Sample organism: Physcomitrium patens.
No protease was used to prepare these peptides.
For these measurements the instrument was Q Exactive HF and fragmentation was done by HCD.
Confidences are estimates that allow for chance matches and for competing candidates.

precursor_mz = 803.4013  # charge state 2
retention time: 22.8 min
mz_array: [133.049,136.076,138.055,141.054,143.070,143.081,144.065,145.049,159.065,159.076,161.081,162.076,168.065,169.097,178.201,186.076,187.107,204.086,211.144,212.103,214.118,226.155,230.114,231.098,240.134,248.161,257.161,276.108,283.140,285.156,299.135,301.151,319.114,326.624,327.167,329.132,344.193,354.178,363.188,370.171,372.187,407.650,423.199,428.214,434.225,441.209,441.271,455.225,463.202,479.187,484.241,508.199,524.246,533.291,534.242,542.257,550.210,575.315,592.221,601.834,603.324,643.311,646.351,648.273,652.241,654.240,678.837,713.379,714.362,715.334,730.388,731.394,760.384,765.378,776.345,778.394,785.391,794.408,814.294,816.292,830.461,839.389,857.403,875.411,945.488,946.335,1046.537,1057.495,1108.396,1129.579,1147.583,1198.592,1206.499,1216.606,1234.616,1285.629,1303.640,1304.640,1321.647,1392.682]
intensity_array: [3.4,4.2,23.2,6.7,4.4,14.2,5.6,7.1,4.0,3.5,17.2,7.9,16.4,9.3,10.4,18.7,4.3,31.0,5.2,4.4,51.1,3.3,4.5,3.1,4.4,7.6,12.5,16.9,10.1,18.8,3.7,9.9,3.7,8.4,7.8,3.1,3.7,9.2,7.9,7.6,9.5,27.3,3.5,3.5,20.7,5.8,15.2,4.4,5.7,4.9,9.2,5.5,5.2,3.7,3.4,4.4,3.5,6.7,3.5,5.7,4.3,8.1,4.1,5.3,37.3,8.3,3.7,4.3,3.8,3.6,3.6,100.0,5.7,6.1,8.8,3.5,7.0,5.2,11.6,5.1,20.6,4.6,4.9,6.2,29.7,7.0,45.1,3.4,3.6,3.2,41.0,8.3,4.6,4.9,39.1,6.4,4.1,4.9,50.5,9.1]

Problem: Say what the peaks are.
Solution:
* 248.161 = y2 +TK
* 363.188 = y3 +D
* 434.225 = y4 +A
* 533.291 = y5 +V
* 731.394 = y7 +PT
* 830.461 = y8 +V
* 945.488 = y9 +D
* 1046.537 = y10 +T
* 1147.583 = y11 +T
* 1234.616 = y12 +S
* 1321.647 = y13 +S
* 1392.682 = y14 +A
* 143.081 = b2 +AA
* 214.118 = b3 +A
* 285.156 = b4 +A
* 372.187 = b5 +S
* 776.345 = b9
* 875.411 = b10 +V
* 713.379 = y7-18
* 714.362 = y7-17
* 1129.579 = y11-18
* 1216.606 = y12-18
* 1303.640 = y13-18
* 354.178 = b5-18
* 441.209 = b6-18
* 542.257 = b7-18
* 857.403 = b10-18
* 257.161 = a4
* 344.193 = a5
* 159.076 = internal AS
* 212.103 = internal AAS-18
* 230.114 = internal AAS
* 301.151 = internal AAAS
* 484.241 = internal PTVAD
* 1304.640 = y13-18+i

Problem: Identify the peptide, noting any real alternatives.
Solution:
#1 AAAASSTTDVPTVADTK | confident

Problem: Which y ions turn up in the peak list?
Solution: y2, y3, y4, y5, y7, y8, y9, y10, y11, y12, y13 and y14.

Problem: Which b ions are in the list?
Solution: b2, b3, b4, b5, b9 and b10.

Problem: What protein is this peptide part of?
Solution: Uncharacterized protein (LOC112295984, A0A7I4BN30), residues 67 to 83.